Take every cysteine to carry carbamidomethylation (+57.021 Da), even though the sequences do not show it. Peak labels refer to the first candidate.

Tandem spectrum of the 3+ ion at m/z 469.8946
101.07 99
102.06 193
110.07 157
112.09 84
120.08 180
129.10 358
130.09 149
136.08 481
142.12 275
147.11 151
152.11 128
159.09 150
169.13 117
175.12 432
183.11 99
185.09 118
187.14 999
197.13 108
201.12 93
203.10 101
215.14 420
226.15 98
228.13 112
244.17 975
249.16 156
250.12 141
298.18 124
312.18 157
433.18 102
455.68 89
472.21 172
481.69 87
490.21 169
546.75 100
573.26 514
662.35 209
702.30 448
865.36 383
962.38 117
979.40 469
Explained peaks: 175.12 -> y(1) +R, 312.18 -> y(2) +H, 472.21 -> y(3) +C, 573.26 -> y(4) +T, 702.30 -> y(5) +E, 865.36 -> y(6) +Y, 433.18 -> y(6) 2+, 979.40 -> y(7) +N, 490.21 -> y(7) 2+, 546.75 -> y(8) 2+ +L, 215.14 -> b(2) +LT, 962.38 -> y(7)-NH3, 481.69 -> y(7)-NH3 2+, 197.13 -> b(2)-H2O, 298.18 -> b(3)-H2O, 187.14 -> a(2), 185.09 -> int(TT-H2O), 203.10 -> int(TT), 228.13 -> int(LN), 102.06 -> imm. E, 110.07 -> imm. H, 112.09 -> imm. R-NH3, 136.08 -> imm. Y
Best match: LTTLNYETCHR
ID confidence: confident
Modifications: only the fixed ones
Elemental formula: C59H94N18O20S
Calculated mass: 1406.6612 Da
Error: +0.5 ppm
Explained intensity: 64%
Bonds covered: 9 of 10
Source protein: GDA1/CD39 (Nucleoside phosphatase) family protein (TGGT1_277720, S7V0B7)
Position in protein: 746-756
Protein's organism: Toxoplasma gondii
Observed mass: 1406.662 Da
Order not shown by the fragments: L1-T2

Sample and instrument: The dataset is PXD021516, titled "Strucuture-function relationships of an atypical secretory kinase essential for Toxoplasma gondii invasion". The sample comes from Toxoplasma gondii GT1. The digest was prepared with trypsin. Spectrometer: Q Exactive Plus.